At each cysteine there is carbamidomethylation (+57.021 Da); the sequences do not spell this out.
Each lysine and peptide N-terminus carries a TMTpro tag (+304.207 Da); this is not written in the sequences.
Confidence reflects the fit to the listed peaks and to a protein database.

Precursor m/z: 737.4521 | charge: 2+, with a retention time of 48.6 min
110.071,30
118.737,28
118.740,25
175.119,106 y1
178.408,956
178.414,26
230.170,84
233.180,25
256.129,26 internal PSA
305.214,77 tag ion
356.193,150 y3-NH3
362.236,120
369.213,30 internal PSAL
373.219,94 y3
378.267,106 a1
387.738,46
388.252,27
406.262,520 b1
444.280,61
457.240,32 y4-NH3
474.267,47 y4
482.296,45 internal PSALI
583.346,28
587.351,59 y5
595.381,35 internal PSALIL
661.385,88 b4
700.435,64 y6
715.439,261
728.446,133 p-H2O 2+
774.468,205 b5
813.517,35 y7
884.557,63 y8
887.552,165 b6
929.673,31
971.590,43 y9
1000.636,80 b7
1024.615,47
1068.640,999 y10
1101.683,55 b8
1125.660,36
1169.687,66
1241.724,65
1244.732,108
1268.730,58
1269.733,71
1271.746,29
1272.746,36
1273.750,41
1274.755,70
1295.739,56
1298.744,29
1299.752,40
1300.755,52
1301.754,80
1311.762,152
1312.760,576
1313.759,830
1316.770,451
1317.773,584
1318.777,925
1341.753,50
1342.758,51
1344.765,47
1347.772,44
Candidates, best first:
1) TPSALILTPTR: confident
Mods: only the fixed ones
Molecular formula: C60[13C]7H117N15[15N]2O19
Calculated mass: 1472.8887 Da
Share of listed intensity explained: 34%
Backbone bonds with an ion: 9 of 10
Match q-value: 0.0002
From protein: Probable ATP-dependent RNA helicase DDX59 (DDX59, Q5T1V6)
Measured neutral mass: 1472.890 Da
Order not shown by the fragments: P9-T10

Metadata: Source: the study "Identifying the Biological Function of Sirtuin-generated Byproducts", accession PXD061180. The sample originates from Homo sapiens. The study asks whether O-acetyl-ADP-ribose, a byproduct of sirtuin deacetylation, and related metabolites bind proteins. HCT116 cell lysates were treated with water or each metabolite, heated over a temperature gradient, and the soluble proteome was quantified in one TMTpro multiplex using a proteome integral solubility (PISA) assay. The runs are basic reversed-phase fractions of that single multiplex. Conditions of this sample: strain: HCT116; material: cell lysate; extract: soluble fraction after 48-58 °C heat gradient; multiplexed treatments: water control, O-acetyl-ADP-ribose, ADP-ribose, nicotinamide, NAD, AMP (1 mM each). Digestion was done with trypsin. Instrument: Orbitrap Fusion Lumos, HCD.